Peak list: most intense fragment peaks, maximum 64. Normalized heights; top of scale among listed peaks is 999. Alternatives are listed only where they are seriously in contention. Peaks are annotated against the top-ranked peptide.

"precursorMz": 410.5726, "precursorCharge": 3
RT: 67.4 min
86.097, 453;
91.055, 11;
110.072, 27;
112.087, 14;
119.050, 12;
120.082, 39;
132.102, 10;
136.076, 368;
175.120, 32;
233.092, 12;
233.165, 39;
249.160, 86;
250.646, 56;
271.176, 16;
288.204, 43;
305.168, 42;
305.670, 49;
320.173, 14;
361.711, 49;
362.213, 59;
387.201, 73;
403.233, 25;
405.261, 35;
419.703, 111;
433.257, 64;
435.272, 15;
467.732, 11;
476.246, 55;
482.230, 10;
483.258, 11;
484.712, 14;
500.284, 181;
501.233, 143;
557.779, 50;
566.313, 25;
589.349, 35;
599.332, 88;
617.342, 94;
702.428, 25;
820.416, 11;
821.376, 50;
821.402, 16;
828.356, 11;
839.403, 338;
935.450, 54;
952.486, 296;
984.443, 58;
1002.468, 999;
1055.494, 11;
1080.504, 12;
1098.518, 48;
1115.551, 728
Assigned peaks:
y1: 132.10
y2: 288.20
y3: 403.23
y4: 500.28
y4(2+): 250.65
b2: 320.17
b3: 433.26
b5: 617.34
y2-NH3: 271.18
y4-NH3: 483.26
b5-H2O: 599.33
a3: 405.26
a5: 589.35
imm(L/I): 86.10
imm(R-NH3): 112.09
imm(Y): 136.08
Best hit: RYIPSLPDRI (confidence 99%)
Molecular formula: C56H92N16O15
Mass error: +2.6 ppm
Matched intensity: 29%
Cleavages seen: 7 of 9
Organism: Homo sapiens
Neutral mass: 1228.696 Da

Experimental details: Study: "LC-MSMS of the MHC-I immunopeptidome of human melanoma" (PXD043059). The sample material stems from Homo sapiens. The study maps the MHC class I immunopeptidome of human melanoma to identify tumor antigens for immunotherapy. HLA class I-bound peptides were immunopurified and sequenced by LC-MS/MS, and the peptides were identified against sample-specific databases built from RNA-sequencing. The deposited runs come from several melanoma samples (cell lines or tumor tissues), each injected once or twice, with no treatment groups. Recorded for this sample: extract: MHC class I immunoprecipitated peptides. These are peptides measured without any protease digest. For these measurements the instrument was orbitrap.